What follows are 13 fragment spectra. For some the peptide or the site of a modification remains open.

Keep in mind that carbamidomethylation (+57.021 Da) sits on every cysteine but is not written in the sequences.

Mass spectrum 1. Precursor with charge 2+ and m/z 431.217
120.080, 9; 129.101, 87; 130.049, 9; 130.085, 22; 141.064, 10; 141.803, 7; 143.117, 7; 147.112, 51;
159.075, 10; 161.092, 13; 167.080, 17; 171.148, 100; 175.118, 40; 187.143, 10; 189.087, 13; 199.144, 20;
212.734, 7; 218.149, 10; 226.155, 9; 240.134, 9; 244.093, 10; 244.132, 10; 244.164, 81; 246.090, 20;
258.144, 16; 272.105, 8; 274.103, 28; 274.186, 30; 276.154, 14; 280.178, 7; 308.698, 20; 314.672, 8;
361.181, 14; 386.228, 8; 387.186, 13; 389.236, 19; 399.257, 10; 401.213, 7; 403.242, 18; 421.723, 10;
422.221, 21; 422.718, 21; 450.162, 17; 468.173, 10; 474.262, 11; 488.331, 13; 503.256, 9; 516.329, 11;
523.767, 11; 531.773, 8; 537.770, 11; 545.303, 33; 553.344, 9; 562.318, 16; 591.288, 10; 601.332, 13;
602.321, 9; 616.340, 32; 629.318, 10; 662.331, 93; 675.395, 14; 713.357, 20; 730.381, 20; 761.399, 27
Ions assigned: no ion series assigned
Leading candidate: no confident match

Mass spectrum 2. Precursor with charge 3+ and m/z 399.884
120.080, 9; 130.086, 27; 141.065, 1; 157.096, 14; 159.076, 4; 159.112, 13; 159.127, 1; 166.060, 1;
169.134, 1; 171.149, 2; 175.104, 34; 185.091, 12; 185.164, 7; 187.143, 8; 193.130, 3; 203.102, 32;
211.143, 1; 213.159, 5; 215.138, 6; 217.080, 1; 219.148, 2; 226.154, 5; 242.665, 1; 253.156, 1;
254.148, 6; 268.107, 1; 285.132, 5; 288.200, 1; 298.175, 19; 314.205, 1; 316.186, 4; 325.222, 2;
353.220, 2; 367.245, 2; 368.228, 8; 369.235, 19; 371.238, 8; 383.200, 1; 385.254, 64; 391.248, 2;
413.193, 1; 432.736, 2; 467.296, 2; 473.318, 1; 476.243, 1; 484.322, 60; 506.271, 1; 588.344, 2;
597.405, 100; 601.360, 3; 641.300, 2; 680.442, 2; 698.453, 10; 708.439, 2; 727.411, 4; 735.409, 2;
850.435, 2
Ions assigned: 371.238 y3, 727.411 y6, 432.736 y7++, 506.271 y8++, 159.112 a2, 120.080 immonium F
Leading candidate: SVFHQLDPVR - 0.35; alternatively SVFHQDLPVR - 0.10
The peaks leave doubt about the order of one residue pair.

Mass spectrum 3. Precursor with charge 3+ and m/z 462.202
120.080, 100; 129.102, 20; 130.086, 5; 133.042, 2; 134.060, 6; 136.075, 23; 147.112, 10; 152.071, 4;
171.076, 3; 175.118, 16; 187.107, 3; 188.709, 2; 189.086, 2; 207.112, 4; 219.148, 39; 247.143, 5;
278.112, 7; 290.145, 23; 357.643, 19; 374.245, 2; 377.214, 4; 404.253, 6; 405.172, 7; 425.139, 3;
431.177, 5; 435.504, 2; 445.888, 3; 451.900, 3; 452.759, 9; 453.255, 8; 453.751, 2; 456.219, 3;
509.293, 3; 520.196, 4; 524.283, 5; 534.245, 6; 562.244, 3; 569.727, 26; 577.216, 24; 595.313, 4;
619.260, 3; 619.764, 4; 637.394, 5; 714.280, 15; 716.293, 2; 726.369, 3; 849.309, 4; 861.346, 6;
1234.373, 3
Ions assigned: no ion series assigned
Leading candidate: no confident match

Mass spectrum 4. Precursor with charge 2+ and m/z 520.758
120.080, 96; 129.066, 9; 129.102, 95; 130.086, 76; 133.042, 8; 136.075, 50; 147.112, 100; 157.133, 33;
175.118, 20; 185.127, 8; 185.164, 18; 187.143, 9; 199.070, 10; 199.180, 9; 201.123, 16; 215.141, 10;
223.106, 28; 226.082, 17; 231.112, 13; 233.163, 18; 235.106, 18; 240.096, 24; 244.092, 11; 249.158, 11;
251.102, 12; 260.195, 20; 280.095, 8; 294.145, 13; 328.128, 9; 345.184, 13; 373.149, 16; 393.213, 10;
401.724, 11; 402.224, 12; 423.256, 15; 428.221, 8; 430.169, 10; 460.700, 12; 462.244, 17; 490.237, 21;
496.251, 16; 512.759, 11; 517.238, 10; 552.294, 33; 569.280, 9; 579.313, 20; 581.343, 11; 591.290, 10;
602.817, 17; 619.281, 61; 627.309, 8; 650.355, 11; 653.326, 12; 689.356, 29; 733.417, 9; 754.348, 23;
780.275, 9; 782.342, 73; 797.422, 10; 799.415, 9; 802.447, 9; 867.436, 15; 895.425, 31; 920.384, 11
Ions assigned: 147.112 y1, 294.145 y2, 393.213 y3, 579.313 y5, 650.355 y6, 797.422 y7, 244.092 b2, 129.102 y1-H2O, 130.086 y1-NH3, 733.417 y7-CH4SO, 226.082 b2-H2O, 373.149 b3-H2O, 120.080 immonium F
Leading candidate: ENFASVVM(ox)K - 0.90
Mods: oxidation on M8
Protein match: Spindle apparatus protein lin-5 (lin-5, P45970)
Residues: 587-595
Order taken from the database: E1-N2, S5-V6

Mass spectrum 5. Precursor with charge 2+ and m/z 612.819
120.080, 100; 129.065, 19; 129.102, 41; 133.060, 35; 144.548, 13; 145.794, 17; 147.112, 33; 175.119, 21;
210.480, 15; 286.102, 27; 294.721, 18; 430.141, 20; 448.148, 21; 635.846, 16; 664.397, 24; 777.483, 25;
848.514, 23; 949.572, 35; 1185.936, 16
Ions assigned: 147.112 y1, 664.397 y6, 777.483 y7, 848.514 y8, 949.572 y9, 448.148 b4, 129.102 y1-H2O, 430.141 b4-H2O, 120.080 immonium F
Leading candidate: DCTAIFGSLLK - 0.98
Mods: only the fixed ones
Protein match: Glycine-rich domain-containing protein 1 (CELE_F32B5.7, O01849)
Residues: 262-272
Order taken from the database: D1-C2, F6-L10

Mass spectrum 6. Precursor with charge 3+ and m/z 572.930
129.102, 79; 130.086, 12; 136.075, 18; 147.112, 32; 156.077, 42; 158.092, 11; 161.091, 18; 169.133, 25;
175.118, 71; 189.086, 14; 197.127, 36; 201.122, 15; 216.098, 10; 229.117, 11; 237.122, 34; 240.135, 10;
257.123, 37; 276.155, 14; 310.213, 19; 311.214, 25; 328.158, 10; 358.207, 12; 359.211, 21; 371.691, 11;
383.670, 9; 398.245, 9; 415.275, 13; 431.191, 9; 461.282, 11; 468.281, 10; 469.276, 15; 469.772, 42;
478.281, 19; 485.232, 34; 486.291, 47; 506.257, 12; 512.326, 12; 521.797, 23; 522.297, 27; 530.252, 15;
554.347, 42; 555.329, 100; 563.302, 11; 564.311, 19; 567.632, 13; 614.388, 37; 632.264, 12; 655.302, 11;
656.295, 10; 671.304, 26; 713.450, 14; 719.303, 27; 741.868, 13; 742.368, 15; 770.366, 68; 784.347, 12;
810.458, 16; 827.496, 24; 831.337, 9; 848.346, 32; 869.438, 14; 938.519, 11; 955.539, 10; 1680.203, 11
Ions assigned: 156.077 y1, 257.123 y2, 485.232 y4, 632.264 y5, 719.303 y6, 848.346 y7, 671.304 b5, 770.366 b6, 869.438 b7, 655.302 y6-CH4SO, 784.347 y7-CH4SO, 237.122 a2, 506.257 internal KYDV, 136.075 immonium Y
Leading candidate: TYKYDVVESM(ox)DITH - 0.98
Mods: oxidation on M10
Protein match: Proteasome subunit beta (pbs-2, O62102)
Residues: 264-277
Order taken from the database: T1-D5, D11-I12

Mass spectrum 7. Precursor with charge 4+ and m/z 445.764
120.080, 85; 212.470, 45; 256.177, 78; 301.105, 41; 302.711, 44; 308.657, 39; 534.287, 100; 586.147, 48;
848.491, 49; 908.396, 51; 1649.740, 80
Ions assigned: 534.287 y5, 256.177 b2, 848.491 b8, 120.080 b2-NH3++
Leading candidate: RVPLPEGVIATISTAQK - 0.60

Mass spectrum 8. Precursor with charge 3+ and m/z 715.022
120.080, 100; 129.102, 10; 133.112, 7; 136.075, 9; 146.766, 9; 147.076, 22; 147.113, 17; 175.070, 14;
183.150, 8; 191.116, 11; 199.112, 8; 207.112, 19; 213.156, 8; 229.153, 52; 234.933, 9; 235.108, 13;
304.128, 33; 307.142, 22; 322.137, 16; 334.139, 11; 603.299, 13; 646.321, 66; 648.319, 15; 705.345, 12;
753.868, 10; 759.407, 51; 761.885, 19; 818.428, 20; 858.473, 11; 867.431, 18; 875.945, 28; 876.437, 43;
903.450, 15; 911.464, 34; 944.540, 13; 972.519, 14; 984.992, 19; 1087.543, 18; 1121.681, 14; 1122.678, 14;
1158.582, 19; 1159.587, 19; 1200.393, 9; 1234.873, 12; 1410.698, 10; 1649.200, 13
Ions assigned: no ion series assigned
Leading candidate: not identified

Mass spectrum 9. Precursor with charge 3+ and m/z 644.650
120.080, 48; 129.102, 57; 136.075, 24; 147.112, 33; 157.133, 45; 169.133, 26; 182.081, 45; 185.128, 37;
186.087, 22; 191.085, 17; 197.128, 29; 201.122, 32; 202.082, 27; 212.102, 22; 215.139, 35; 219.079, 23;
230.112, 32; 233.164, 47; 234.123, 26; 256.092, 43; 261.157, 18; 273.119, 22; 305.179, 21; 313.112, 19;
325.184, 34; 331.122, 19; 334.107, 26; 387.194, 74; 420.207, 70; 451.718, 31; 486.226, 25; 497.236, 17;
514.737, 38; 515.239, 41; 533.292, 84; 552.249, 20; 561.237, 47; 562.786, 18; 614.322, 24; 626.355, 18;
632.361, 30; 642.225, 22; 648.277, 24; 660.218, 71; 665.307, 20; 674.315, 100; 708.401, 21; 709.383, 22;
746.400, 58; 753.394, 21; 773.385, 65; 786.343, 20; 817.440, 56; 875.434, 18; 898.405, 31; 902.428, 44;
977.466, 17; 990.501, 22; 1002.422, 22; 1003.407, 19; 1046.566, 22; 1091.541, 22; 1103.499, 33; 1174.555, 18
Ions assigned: 147.112 y1, 1002.422 y8, 1103.499 y9, 552.249 y9++, 674.315 y11++, 902.428 y15++, 129.102 y1-H2O, 665.307 y11-H2O++, 325.184 b3-H2O, 136.075 immonium Y
Leading candidate: KDVNKMITNTM(ox)CGYLK - 0.30

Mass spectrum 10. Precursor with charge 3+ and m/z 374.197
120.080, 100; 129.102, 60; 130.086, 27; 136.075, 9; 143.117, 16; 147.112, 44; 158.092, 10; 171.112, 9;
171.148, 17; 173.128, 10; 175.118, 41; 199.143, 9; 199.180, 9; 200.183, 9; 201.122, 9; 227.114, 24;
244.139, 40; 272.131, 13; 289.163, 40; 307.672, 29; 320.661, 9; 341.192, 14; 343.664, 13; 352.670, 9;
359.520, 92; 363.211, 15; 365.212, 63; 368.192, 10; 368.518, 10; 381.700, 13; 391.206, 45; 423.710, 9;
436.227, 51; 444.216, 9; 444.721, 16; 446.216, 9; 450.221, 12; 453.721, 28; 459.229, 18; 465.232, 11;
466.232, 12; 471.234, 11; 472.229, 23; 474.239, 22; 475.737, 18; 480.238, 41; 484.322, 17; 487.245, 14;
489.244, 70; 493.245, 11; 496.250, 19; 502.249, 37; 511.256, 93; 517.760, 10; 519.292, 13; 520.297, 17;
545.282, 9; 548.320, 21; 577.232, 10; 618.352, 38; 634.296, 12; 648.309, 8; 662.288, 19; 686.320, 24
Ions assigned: no ion series assigned
Leading candidate: unassigned

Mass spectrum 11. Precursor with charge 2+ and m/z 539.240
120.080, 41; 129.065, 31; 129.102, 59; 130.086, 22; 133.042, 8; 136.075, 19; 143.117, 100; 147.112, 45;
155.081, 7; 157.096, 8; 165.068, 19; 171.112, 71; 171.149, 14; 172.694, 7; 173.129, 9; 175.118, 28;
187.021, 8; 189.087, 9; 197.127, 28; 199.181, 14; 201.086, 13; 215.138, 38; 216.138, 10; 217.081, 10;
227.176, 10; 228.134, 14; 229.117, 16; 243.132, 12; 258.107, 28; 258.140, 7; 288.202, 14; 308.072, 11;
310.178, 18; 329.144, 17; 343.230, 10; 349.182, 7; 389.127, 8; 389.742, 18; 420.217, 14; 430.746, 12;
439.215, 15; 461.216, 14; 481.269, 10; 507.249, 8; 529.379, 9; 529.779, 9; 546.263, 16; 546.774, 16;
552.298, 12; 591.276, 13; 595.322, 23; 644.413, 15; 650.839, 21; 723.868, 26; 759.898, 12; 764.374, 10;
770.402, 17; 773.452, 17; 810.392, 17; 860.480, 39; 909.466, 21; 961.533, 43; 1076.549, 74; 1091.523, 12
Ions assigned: 147.112 y1, 439.215 y3, 552.298 y4, 770.402 y6, 308.072 b2, 129.102 y1-H2O, 130.086 y1-NH3, 120.080 immonium F, 133.042 immonium C(cam), 136.075 immonium Y
Leading candidate: M(ox)CAFLEYK - 0.85
Mods: oxidation on M1
Protein match: AP complex subunit sigma (aps-1, O16369)
Residues: 46-53
Order taken from the database: M1-C2, A3-F4, E6-Y7

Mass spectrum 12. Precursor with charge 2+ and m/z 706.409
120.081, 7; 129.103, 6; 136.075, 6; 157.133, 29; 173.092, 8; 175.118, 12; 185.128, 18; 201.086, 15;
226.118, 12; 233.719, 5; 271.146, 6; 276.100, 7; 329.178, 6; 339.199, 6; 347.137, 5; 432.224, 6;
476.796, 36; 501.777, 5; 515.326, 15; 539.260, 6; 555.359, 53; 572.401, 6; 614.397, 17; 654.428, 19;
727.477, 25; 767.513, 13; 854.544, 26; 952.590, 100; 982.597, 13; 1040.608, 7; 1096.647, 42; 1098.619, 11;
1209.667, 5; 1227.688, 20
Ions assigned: no ion series assigned
Leading candidate: none found

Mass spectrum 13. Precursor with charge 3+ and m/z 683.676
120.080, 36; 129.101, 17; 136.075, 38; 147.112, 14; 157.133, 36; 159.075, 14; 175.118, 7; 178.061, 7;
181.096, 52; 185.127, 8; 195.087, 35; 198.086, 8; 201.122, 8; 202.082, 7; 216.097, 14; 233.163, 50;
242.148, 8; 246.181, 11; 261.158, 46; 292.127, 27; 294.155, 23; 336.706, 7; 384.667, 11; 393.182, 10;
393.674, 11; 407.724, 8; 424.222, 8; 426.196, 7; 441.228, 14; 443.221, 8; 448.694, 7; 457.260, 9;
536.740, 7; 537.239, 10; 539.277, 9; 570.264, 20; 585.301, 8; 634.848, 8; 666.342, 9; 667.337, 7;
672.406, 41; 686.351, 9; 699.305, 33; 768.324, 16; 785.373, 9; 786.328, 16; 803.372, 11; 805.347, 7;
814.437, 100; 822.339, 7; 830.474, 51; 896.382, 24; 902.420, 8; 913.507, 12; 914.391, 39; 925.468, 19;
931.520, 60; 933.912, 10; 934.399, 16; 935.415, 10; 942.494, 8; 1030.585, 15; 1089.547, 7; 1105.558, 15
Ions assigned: 147.112 y1, 539.277 y4, 686.351 y5, 814.437 y6, 407.724 y6++, 585.301 b5, 129.101 y1-H2O, 120.080 immonium F, 136.075 immonium Y
Leading candidate: IEGEREITCFKFTQYK - 0.45

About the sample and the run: The biological material was derived from Caenorhabditis elegans. Sample details: material: embryos; treatment: heat stress (26 °C); extract: GFP-Trap immunoprecipitation. The protease used was trypsin. Fragmentation was carried out by HCD, with Orbitrap Exploris 480 as the instrument.